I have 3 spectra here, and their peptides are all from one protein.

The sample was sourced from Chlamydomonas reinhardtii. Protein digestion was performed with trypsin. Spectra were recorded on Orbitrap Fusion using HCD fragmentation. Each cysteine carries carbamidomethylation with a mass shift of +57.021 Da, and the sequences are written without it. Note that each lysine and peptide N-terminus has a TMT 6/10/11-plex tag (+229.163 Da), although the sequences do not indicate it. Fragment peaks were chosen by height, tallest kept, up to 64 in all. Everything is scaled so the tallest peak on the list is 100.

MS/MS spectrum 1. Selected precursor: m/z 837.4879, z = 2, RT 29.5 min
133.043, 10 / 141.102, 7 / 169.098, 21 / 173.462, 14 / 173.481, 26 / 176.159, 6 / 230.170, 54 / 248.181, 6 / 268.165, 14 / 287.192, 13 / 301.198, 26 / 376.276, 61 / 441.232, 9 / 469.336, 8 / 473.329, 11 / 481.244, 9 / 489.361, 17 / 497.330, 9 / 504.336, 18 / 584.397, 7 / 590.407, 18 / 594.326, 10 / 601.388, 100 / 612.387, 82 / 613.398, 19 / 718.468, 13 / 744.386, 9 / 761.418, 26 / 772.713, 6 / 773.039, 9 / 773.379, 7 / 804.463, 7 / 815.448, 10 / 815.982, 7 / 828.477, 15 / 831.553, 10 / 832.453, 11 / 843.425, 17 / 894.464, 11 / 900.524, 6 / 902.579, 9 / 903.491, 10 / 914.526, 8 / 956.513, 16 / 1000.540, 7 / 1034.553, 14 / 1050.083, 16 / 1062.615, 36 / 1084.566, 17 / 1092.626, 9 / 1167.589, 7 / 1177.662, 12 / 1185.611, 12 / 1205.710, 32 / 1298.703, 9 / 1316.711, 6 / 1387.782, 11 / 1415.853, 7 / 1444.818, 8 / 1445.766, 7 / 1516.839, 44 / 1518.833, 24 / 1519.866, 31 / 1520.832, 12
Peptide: GPIDCALQTLK - secure
Labelled peaks:
133.043, 10 [C(cam) immonium] / 141.102, 7 [?] / 169.098, 21 [?] / 173.462, 14 [?] / 173.481, 26 [?] / 176.159, 6 [?] / 230.170, 54 [tag ion] / 248.181, 6 [?] / 268.165, 14 [?] / 287.192, 13 [b1] / 301.198, 26 [?] / 376.276, 61 [y1] / 441.232, 9 [?] / 469.336, 8 [a3] / 473.329, 11 [?] / 481.244, 9 [?] / 489.361, 17 [y2] / 497.330, 9 [b3] / 504.336, 18 [?] / 584.397, 7 [?] / 590.407, 18 [y3] / 594.326, 10 [?] / 601.388, 100 [?] / 612.387, 82 [?] / 613.398, 19 [?] / 718.468, 13 [y4] / 744.386, 9 [?] / 761.418, 26 [?] / 772.713, 6 [?] / 773.039, 9 [?] / 773.379, 7 [?] / 804.463, 7 [?] / 815.448, 10 [?] / 815.982, 7 [?] / 828.477, 15 [precursor-H2O++] / 831.553, 10 [y5] / 832.453, 11 [?] / 843.425, 17 [b6] / 894.464, 11 [?] / 900.524, 6 [?] / 902.579, 9 [y6] / 903.491, 10 [?] / 914.526, 8 [?] / 956.513, 16 [b7] / 1000.540, 7 [?] / 1034.553, 14 [?] / 1050.083, 16 [?] / 1062.615, 36 [y7] / 1084.566, 17 [b8] / 1092.626, 9 [?] / 1167.589, 7 [?] / 1177.662, 12 [?] / 1185.611, 12 [b9] / 1205.710, 32 [?] / 1298.703, 9 [b10] / 1316.711, 6 [?] / 1387.782, 11 [y10] / 1415.853, 7 [?] / 1444.818, 8 [?] / 1445.766, 7 [?] / 1516.839, 44 [?] / 1518.833, 24 [?] / 1519.866, 31 [?] / 1520.832, 12 [?]

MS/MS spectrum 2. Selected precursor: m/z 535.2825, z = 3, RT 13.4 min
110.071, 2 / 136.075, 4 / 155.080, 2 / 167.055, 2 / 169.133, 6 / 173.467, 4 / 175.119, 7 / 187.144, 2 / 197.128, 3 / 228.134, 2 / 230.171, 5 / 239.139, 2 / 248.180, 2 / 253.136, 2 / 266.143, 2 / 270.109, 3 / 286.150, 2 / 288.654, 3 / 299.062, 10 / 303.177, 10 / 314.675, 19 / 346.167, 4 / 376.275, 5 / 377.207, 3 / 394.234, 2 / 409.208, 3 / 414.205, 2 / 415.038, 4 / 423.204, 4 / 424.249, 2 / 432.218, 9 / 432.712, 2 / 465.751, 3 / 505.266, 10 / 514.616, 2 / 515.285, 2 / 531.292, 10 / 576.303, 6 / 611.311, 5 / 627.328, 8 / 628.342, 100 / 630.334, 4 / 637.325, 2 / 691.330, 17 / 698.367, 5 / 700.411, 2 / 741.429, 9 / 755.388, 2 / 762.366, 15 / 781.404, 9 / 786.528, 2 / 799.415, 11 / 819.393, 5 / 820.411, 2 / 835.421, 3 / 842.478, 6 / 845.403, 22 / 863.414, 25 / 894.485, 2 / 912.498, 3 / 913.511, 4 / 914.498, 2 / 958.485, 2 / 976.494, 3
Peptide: M(ox)QADATLPVEQR - secure
Labelled peaks:
110.071, 2 [?] / 136.075, 4 [?] / 155.080, 2 [?] / 167.055, 2 [?] / 169.133, 6 [int. PV-CO] / 173.467, 4 [?] / 175.119, 7 [y1] / 187.144, 2 [?] / 197.128, 3 [int. PV] / 228.134, 2 [?] / 230.171, 5 [tag ion] / 239.139, 2 [?] / 248.180, 2 [?] / 253.136, 2 [?] / 266.143, 2 [?] / 270.109, 3 [?] / 286.150, 2 [y2-NH3] / 288.654, 3 [?] / 299.062, 10 [?] / 303.177, 10 [y2] / 314.675, 19 [y5++] / 346.167, 4 [?] / 376.275, 5 [?] / 377.207, 3 [b1] / 394.234, 2 [?] / 409.208, 3 [?] / 414.205, 2 [y3-H2O] / 415.038, 4 [?] / 423.204, 4 [?] / 424.249, 2 [?] / 432.218, 9 [y3] / 432.712, 2 [?] / 465.751, 3 [?] / 505.266, 10 [b2] / 514.616, 2 [?] / 515.285, 2 [?] / 531.292, 10 [y4] / 576.303, 6 [b3] / 611.311, 5 [y5-NH3] / 627.328, 8 [b4-CH4SO] / 628.342, 100 [y5] / 630.334, 4 [?] / 637.325, 2 [?] / 691.330, 17 [b4] / 698.367, 5 [b5-CH4SO] / 700.411, 2 [?] / 741.429, 9 [y6] / 755.388, 2 [?] / 762.366, 15 [b5] / 781.404, 9 [?] / 786.528, 2 [?] / 799.415, 11 [b6-CH4SO] / 819.393, 5 [?] / 820.411, 2 [?] / 835.421, 3 [a6] / 842.478, 6 [y7] / 845.403, 22 [b6-H2O] / 863.414, 25 [b6] / 894.485, 2 [?] / 912.498, 3 [b7-CH4SO] / 913.511, 4 [y8] / 914.498, 2 [?] / 958.485, 2 [b7-H2O] / 976.494, 3 [b7]

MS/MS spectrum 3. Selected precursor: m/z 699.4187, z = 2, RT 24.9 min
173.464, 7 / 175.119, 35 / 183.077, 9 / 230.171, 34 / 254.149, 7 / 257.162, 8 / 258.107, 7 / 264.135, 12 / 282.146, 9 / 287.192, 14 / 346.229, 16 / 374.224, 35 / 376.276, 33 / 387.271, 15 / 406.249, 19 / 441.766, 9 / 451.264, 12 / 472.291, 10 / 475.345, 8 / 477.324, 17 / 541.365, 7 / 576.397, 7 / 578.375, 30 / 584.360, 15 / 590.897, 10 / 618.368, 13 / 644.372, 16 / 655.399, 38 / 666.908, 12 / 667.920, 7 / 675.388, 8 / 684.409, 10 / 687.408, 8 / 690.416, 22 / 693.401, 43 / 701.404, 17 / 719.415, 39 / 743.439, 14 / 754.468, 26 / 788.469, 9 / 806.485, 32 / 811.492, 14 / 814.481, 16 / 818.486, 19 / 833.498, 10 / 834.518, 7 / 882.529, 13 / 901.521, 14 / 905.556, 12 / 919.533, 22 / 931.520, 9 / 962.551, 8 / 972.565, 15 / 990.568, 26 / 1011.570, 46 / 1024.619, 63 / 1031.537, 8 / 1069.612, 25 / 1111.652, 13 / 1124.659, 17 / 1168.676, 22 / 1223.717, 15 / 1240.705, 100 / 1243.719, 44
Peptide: GSPLAVGAEIVR - secure
Labelled peaks:
173.464, 7 [?] / 175.119, 35 [y1] / 183.077, 9 [?] / 230.171, 34 [tag ion] / 254.149, 7 [?] / 257.162, 8 [y2-NH3] / 258.107, 7 [int. GAE] / 264.135, 12 [?] / 282.146, 9 [?] / 287.192, 14 [b1] / 346.229, 16 [a2] / 374.224, 35 [b2] / 376.276, 33 [?] / 387.271, 15 [y3] / 406.249, 19 [?] / 441.766, 9 [?] / 451.264, 12 [?] / 472.291, 10 [?] / 475.345, 8 [?] / 477.324, 17 [?] / 541.365, 7 [?] / 576.397, 7 [?] / 578.375, 30 [?] / 584.360, 15 [b4] / 590.897, 10 [?] / 618.368, 13 [?] / 644.372, 16 [y6] / 655.399, 38 [b5] / 666.908, 12 [?] / 667.920, 7 [?] / 675.388, 8 [?] / 684.409, 10 [?] / 687.408, 8 [?] / 690.416, 22 [precursor-H2O++] / 693.401, 43 [?] / 701.404, 17 [?] / 719.415, 39 [?] / 743.439, 14 [y7] / 754.468, 26 [b6] / 788.469, 9 [?] / 806.485, 32 [?] / 811.492, 14 [b7] / 814.481, 16 [y8] / 818.486, 19 [?] / 833.498, 10 [?] / 834.518, 7 [?] / 882.529, 13 [b8] / 901.521, 14 [?] / 905.556, 12 [?] / 919.533, 22 [?] / 931.520, 9 [?] / 962.551, 8 [?] / 972.565, 15 [?] / 990.568, 26 [?] / 1011.570, 46 [b9] / 1024.619, 63 [y10] / 1031.537, 8 [?] / 1069.612, 25 [?] / 1111.652, 13 [y11] / 1124.659, 17 [b10] / 1168.676, 22 [?] / 1223.717, 15 [b11] / 1240.705, 100 [?] / 1243.719, 44 [?]

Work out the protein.
Mitochondrial substrate carrier protein (CHLRE_16g672650v5, A0A2K3CVN0).

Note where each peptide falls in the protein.
GSPLAVGAEIVR (23-34), MQADATLPVEQR (109-120), GPIDCALQTLK (224-234).

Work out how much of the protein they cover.
A total of 35 of 275 residues (13%).